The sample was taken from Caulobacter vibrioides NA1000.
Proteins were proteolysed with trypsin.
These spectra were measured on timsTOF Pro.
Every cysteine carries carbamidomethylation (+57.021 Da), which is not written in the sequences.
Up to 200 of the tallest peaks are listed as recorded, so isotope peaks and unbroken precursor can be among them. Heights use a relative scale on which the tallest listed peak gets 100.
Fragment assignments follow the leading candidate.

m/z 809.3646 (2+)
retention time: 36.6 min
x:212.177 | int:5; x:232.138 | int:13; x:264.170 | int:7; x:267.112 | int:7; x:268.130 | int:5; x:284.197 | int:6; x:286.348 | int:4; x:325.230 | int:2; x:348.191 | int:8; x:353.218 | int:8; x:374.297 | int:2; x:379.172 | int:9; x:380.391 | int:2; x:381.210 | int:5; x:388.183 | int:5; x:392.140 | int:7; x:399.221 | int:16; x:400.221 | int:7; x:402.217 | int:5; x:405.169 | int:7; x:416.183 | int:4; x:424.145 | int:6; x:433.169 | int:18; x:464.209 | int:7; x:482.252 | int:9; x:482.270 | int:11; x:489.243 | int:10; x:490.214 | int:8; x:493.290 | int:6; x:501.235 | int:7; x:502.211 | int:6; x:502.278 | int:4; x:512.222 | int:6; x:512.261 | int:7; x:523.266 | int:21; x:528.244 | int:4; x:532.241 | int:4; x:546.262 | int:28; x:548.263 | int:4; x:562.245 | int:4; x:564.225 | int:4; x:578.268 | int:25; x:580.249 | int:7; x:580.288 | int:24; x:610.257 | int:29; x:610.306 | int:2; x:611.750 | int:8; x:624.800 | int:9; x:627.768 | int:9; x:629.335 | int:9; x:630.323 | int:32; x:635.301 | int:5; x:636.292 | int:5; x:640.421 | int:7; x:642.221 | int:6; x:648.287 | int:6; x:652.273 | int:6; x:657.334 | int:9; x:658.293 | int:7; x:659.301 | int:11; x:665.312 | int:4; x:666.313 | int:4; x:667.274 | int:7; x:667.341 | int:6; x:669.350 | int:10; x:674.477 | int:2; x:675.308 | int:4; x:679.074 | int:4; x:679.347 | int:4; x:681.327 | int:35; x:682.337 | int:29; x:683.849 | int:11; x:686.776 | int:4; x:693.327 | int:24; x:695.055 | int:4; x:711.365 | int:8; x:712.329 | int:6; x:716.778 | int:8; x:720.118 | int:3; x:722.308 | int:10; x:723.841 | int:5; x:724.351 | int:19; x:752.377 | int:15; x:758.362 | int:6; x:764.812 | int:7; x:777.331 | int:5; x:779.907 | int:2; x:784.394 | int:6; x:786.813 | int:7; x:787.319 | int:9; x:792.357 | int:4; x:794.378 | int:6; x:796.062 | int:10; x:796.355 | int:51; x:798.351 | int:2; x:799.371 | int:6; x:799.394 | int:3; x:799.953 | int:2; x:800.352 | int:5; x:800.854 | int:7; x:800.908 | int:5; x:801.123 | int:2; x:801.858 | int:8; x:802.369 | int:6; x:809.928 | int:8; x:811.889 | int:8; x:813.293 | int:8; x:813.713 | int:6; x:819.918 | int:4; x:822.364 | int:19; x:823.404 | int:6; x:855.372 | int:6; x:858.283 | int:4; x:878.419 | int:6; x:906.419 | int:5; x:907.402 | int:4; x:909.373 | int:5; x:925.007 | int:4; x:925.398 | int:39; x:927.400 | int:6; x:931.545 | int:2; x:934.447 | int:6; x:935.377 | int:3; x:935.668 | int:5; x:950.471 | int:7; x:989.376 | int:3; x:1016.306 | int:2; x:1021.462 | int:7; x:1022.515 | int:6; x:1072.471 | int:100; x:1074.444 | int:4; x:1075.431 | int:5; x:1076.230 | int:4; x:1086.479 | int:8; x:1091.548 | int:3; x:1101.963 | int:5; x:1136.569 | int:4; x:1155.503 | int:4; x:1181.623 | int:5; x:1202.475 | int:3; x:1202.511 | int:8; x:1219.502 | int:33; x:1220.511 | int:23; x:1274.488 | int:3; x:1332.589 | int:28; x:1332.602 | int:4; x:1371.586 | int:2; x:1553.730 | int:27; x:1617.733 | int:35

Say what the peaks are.
232.138 → y2+ +GR
523.266 → y4+ +YQ
580.288 → y5+ +G
681.327 → y6+ +T
796.355 → y7+ +D
925.398 → y8+ +E
1072.471 → y9+ +F
1219.502 → y10+ +M(+15.99)
610.257 → y10++
1332.589 → y11+ +L
399.221 → b4+
546.262 → b5+ +M(+15.99)
693.327 → b6+ +F
822.364 → b7+ +E
907.402 → y8-H2O+
1155.503 → y10-CH4SO+
1202.475 → y10-NH3+
658.293 → y11-NH3++
268.130 → b3-H2O+
381.210 → b4-H2O+
528.244 → b5-H2O+
675.308 → b6-H2O+
794.378 → a7+
800.352 → precursor-H2O++
800.854 → precursor-NH3++
400.221 → b4+ M+1
1220.511 → y10+ M+1

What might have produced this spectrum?
GDILM(+15.99)FEDTGYQGR 0.99

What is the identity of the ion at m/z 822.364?
The signal at m/z 822.364 corresponds to b7+, namely the first 7 residues (GDILMFE), charge 1+.

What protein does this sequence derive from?
Beta/gamma crystallin family protein (CCNA_01076, A0A0H3C6F3), residues 123 to 136.

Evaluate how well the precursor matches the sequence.
The error is +0.4 ppm, given a calculated m/z of 809.3643.

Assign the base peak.
The ion observed at m/z 1072.471 is y9+. It represents the last 9 residues (FEDTGYQGR), charge 1+.